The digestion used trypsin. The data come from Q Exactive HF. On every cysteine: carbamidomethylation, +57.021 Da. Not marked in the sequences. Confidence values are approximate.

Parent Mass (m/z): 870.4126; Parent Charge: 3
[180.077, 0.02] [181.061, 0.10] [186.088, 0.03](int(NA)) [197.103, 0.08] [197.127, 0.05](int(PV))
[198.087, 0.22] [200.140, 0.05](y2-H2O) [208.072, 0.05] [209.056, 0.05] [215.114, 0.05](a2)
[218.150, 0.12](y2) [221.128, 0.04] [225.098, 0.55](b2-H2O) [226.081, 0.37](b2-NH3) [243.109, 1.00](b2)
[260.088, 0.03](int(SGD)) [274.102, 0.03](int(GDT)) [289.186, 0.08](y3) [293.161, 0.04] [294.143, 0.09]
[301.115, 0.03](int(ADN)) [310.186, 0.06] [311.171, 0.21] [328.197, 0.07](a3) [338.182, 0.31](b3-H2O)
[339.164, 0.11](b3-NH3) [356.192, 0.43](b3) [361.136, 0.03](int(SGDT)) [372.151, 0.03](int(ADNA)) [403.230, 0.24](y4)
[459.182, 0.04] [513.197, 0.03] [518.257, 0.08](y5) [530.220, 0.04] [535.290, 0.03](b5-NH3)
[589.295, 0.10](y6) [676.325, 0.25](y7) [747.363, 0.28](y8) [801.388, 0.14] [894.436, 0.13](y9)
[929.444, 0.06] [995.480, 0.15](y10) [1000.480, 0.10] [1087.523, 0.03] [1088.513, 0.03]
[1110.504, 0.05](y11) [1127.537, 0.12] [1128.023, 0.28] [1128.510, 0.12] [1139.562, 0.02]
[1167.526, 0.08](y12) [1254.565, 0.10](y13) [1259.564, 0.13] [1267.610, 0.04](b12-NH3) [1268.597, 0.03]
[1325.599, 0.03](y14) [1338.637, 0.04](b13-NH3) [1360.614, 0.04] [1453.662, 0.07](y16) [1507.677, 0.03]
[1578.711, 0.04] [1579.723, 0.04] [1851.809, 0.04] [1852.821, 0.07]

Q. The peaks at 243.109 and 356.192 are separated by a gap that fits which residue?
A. For a gap of 113.083, the match is leucine or isoleucine (L/I), with residue mass 113.084.

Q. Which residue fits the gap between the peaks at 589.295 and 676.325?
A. The gap comes to 87.030. The residue that fits is serine (S), residue mass 87.032.

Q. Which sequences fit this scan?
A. QNIPVFERGDGAASGDTFASADNAAK
Estimated confidence: secure

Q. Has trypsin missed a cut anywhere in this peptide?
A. Missed cleavages: 1; C-terminal to R8.

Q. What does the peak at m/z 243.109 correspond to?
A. For m/z 243.109, the assignment is b2: the first 2 residues (QN), charge 1+.